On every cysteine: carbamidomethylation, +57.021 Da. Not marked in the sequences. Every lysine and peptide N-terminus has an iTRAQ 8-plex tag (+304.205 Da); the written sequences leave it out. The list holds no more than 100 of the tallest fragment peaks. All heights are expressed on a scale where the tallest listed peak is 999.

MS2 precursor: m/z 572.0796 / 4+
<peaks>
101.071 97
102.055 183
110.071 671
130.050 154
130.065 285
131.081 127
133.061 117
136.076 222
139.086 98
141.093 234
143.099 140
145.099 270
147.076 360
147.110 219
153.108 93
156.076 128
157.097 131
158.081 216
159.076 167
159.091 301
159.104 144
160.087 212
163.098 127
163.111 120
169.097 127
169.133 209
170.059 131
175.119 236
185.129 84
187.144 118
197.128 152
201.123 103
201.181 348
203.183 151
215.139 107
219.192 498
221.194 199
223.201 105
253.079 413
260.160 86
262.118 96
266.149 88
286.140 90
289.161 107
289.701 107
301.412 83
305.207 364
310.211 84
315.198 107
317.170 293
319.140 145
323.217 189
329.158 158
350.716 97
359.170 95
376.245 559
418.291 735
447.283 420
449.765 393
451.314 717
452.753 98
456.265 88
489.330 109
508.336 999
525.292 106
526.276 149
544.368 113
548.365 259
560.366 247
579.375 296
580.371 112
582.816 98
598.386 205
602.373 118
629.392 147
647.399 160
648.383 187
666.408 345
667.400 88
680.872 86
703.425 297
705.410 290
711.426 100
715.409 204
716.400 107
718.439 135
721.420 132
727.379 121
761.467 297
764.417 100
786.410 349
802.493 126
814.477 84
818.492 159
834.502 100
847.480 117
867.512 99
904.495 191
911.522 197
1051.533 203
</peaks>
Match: AALSAEGM[Oxidation]ILTAAVSAGK [high]
Monoisotopic mass: 2284.2922 Da; Mass error: -1.3 ppm; Share of listed intensity explained: 25%; Bonds covered: 12 of 17; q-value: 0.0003; From protein: Chitinase (C7M84_014266, A0A3R7LZP9); Location: 144-161; Residues whose order the peaks leave open: I9-V14
Peaks accounted for:
mz,ion
102.06,E immonium
376.25,b1
447.28,b2
451.31,y1
508.34,y2
560.37,b3
579.38,y3
629.39,b4-18
647.40,b4
648.38,y4-18
666.41,y4
718.44,b5
818.49,y6-18
847.48,b6
904.50,b7
1051.53,b8

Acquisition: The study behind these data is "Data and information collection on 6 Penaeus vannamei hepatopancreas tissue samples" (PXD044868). The sample comes from Penaeus vannamei. Sample conditions: material: hepatopancreas; treatment: white spot syndrome virus infection; time: 12 h post infection. Peptides were generated by digestion with trypsin. Recorded on Q Exactive HF.